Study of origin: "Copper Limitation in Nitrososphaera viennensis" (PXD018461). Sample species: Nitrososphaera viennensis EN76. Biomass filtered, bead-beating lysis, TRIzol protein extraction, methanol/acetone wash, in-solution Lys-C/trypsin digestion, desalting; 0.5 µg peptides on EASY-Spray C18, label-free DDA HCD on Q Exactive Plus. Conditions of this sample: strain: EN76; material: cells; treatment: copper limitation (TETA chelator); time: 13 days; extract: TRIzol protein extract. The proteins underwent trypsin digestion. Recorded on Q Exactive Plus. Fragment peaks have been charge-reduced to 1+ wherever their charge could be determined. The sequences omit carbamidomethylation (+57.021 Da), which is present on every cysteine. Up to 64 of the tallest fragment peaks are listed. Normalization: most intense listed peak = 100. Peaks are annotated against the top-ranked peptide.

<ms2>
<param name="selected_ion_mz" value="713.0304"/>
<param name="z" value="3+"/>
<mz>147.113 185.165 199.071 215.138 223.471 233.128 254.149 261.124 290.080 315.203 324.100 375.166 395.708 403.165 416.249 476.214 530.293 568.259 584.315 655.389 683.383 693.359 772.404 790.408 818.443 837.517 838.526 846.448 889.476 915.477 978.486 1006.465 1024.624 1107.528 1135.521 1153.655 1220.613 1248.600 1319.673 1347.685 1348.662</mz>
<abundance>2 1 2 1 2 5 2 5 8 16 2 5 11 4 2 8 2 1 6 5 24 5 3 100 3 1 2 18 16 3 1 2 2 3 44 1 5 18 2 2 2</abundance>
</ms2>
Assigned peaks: y1 +K = 147.113; y3 +PA = 315.203; y4 +T = 416.249; y5 +N = 530.293; y6 +Y = 693.359; y7 +P = 790.408; y7^2+ = 395.708; y8 +V = 889.476; b5 = 584.315; b6 +V = 683.383; b7 +Y = 846.448; b9 +CE = 1135.521; b9^2+ = 568.259; b10 +L = 1248.600; y7-18 = 772.404; a6 = 655.389; a9 = 1107.528; a10 = 1220.613; internal PY-28 = 233.128; internal PY = 261.124; internal CE = 290.080; internal YC = 324.100; internal PYN = 375.166; internal CEL = 403.165; internal PYNT = 476.214
What it could be:
- IREANVYCELVPYNTPAK 0.99
Modifications: only the fixed ones; Elemental formula: C95H149N25O29S; Explained intensity: 92%; Backbone bonds with an ion: 11 of 17; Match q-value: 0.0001; Protein: GMP synthase [glutamine-hydrolyzing] (guaA, A0A060HM86); Location: 46-63; Order taken from the database: I1-N5, C8-E9, P16-A17